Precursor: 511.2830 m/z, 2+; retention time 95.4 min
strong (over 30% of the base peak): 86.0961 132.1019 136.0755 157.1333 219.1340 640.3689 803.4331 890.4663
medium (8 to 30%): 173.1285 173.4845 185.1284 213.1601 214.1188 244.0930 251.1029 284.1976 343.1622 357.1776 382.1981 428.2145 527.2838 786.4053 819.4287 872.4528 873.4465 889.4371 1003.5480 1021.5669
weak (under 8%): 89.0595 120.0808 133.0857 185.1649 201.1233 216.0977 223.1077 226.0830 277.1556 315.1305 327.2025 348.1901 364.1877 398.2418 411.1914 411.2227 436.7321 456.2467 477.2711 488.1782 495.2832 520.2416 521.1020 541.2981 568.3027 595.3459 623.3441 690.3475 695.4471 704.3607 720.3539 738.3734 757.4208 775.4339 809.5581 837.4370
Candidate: ALVNELYSL (99%)
Chemical formula: C47H76N10O15
Monoisotopic mass: 1020.5492 Da
Precursor error: +2.2 ppm
Cleavages seen: 7 of 8
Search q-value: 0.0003
Protein match: AP-4 complex subunit beta-1 (AP4B1, Q9Y6B7)
Species: Homo sapiens
Observed mass: 1020.551 Da
Residues the ladder does not order: A1-L2
Marked peaks: imm. L/I = 86.0961, y1 = 132.1019, imm. Y = 136.0755, a2 = 157.1333, b2 = 185.1284, int. LV-CO = 185.1649, y2-H2O = 201.1233, int. LV = 213.1601, int. VN = 214.1188, int. NE-CO = 216.0977, y2 = 219.1340, int. YS-CO = 223.1077, int. NE-H2O = 226.0830, int. NE = 244.0930, int. YS = 251.1029, int. LY = 277.1556, b3 = 284.1976, int. LVN = 327.2025, int. VNE = 343.1622, int. NEL = 357.1776, y3-H2O = 364.1877, y3 = 382.1981, b4 = 398.2418, int. LVNE = 456.2467, y4-H2O = 477.2711, y4 = 495.2832, int. NELY = 520.2416, b5 = 527.2838, b6-NH3 = 623.3441, b6 = 640.3689, y6-H2O = 720.3539, y6 = 738.3734, a7 = 775.4339, b7-NH3 = 786.4053, b7 = 803.4331, y7-H2O = 819.4287, y7 = 837.4370, b8-H2O = 872.4528, b8-NH3 = 873.4465, b8 = 890.4663

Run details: Material from Homo sapiens was analysed. Sample details: run type: fraction series; strain: SK-N-MC expressing HLA-A*02:01; material: cells; health: Ewing sarcoma; treatment: untreated; extract: HLA class I peptides (bb7.2 immunoprecipitation); fraction: 3. Enzyme: none (no digestion step). Instrument = Orbitrap Fusion.